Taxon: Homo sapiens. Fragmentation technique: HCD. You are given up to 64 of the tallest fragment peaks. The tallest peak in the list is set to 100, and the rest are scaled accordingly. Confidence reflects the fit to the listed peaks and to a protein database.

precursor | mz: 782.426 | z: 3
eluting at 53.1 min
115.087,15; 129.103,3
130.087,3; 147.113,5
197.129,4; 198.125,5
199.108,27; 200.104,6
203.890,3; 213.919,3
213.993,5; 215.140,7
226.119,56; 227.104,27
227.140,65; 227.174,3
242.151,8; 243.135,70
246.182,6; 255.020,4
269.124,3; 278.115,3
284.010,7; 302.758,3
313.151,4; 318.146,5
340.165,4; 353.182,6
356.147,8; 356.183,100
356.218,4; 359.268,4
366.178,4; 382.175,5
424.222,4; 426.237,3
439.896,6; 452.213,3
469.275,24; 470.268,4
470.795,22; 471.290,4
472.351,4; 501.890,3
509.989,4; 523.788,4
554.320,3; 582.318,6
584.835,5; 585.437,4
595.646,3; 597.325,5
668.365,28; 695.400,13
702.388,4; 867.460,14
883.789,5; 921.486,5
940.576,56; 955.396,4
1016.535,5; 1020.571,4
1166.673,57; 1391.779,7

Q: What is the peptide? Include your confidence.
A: [+42.0106]-ALELQAQASPQPEPEELLIVK
P(correct): 99%
Could also be: none

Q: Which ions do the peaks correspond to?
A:
| m/z | ion |
|---|---|
| 147.11 | y1 |
| 246.18 | y2 |
| 359.27 | y3 |
| 472.35 | y4 |
| 585.44 | y5 |
| 940.58 | y8 |
| 470.80 | y8++ |
| 1166.67 | y10 |
| 1391.78 | y12 |
| 227.14 | b2 |
| 356.18 | b3 |
| 469.28 | b4 |
| 597.33 | b5 |
| 668.37 | b6 |
| 867.46 | b8 |
| 129.10 | y1-H2O |
| 130.09 | y1-NH3 |
| 198.13 | PQ-CO internal |
| 199.11 | PE-CO internal |
| 200.10 | QA internal |
| 215.14 | LE-CO internal |
| 226.12 | PQ internal |
| 227.10 | PE internal |
| 242.15 | LQ internal |
| 243.14 | LE internal |
| 313.15 | SPQ internal |
| 356.15 | EPE internal |
| 356.22 | LEL internal |
| 452.21 | PQPE internal |
| 582.32 | PEELL internal |
| 695.40 | PEELLI internal |

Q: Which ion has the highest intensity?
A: The m/z 356.183 peak is b3, meaning the first 3 residues (ALE), charge 1+.

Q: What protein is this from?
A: Zinc finger and SCAN domain-containing protein 20 (ZSCAN20, P17040), residues 4 to 24.

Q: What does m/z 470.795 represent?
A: m/z 470.795 is identified as y8++, representing the last 8 residues (PEELLIVK), charge 2+.

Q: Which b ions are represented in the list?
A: b2, b3, b4, b5, b6 and b8.